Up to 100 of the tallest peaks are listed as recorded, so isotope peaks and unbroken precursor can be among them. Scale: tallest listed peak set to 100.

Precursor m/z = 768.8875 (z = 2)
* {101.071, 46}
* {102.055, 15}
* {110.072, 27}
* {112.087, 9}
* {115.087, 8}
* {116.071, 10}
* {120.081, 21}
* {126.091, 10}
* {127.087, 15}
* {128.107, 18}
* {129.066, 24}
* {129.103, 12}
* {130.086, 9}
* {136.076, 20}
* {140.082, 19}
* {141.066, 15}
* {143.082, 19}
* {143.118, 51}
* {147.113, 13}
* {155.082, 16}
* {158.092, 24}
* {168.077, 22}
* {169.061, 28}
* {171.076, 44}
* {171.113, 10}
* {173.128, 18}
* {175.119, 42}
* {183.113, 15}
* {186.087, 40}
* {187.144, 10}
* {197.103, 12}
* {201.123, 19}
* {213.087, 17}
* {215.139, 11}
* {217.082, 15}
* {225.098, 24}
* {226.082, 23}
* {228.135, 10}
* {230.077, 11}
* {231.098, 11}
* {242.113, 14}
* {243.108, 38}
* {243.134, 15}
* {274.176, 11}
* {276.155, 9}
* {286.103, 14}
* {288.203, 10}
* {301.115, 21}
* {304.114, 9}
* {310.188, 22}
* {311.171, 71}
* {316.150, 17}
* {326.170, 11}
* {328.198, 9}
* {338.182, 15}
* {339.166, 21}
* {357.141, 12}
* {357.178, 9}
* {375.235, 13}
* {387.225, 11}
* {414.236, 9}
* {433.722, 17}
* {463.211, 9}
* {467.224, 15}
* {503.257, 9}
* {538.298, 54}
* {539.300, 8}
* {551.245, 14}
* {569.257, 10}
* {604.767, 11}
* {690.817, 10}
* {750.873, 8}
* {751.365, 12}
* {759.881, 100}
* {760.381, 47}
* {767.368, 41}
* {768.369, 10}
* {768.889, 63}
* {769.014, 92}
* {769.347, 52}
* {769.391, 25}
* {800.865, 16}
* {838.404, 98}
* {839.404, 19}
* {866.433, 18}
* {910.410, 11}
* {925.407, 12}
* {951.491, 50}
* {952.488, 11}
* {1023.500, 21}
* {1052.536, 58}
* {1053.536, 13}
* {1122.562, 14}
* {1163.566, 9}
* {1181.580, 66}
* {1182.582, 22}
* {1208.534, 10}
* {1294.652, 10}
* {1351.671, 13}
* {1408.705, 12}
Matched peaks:
175.12  y1
288.20  y2
375.24  y3
538.30  y4
838.40  y7
951.49  y8
1052.54  y9
1181.58  y10
1294.65  y11
1408.71  y13
186.09  b2
243.11  b3
1163.57  y10-H2O
168.08  b2-H2O
169.06  b2-NH3
225.10  b3-H2O
226.08  b3-NH3
338.18  b4-H2O
339.17  b4-NH3
467.22  b5-H2O
569.26  b6-NH3
866.43  b9-H2O
101.07  a1
158.09  a2
759.88  p-H2O++
768.89  p++
143.12  internal GI-CO
171.11  internal GI
173.13  internal SL-CO
183.11  internal SL-H2O
187.14  internal TI-CO
201.12  internal SL
213.09  internal ET-H2O
215.14  internal TI
228.14  internal GGI
230.08  internal ND
231.10  internal ET
243.13  internal IE
301.12  internal AND
357.18  internal GGIE
102.06  imm E
112.09  imm R-NH3
136.08  imm Y
539.30  y4 isotope
760.38  p-H2O++ isotope
769.39  p++ isotope
839.40  y7 isotope
952.49  y8 isotope
1053.54  y9 isotope
1182.58  y10 isotope
Peptide: QGGIETIANDYSLR
Certainty: near certain
Formula: C65H105N19O24
Theoretical neutral mass: 1535.7580 Da
Species: Brugia malayi
Precursor neutral mass: 1535.760 Da

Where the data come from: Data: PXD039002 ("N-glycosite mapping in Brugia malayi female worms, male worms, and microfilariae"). Origin (species): Brugia malayi. Digestion of the proteins employed trypsin. Data acquired on Q Exactive.